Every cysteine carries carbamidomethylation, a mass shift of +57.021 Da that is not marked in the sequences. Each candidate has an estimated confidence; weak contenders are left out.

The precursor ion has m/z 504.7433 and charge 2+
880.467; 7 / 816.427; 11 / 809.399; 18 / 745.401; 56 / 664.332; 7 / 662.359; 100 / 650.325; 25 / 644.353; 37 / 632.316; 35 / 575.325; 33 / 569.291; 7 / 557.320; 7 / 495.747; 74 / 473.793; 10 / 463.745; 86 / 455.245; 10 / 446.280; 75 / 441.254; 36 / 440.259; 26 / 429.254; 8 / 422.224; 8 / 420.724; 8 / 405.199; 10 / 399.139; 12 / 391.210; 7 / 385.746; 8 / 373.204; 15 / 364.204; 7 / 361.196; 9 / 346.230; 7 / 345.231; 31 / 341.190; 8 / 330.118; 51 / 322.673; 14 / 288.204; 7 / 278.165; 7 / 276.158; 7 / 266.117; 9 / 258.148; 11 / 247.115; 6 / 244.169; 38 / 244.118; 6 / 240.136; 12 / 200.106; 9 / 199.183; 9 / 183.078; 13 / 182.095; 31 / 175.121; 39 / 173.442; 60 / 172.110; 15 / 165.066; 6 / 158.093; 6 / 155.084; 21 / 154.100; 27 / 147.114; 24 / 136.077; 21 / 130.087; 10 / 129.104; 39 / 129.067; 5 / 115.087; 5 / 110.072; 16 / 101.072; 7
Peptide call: QAM[Oxidation]SETGIR
Probability correct: 0.99
PTMs: oxidation on M3
Molecular formula: C39H69N13O16S
Calculated mass: 1007.4706 Da
Precursor mass error: +1.4 ppm
Share of listed intensity explained: 49%
Bonds covered: 7 of 8
Measured neutral mass: 1007.472 Da
Order not fixed by the main ion series: Q1-A2
Identified fragments: 662.359 (y6), 446.280 (y4), 495.747 (precursor-H2O++), 745.401 (y7-CH4SO), 330.118 (b3-NH3), 175.121 (y1), 644.353 (y6-H2O), 575.325 (y5), 182.095 (b2-H2O), 345.231 (y3), 809.399 (y7), 373.204 (y7-CH4SO++), 172.110 (a2), 322.673 (y6-H2O++), 183.078 (b2-NH3), 405.199 (y7++), 200.106 (b2), 429.254 (y4-NH3), 101.072 (a1), 557.320 (y5-H2O), 288.204 (y2), 158.093 (y1-NH3)

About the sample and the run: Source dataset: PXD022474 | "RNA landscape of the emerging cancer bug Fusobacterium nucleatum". Taxonomy: Fusobacterium nucleatum subsp. nucleatum ATCC 23726. Sample conditions: strain: ATCC 23726. Enzyme: trypsin. Recorded with HCD fragmentation (instrument: Orbitrap Fusion).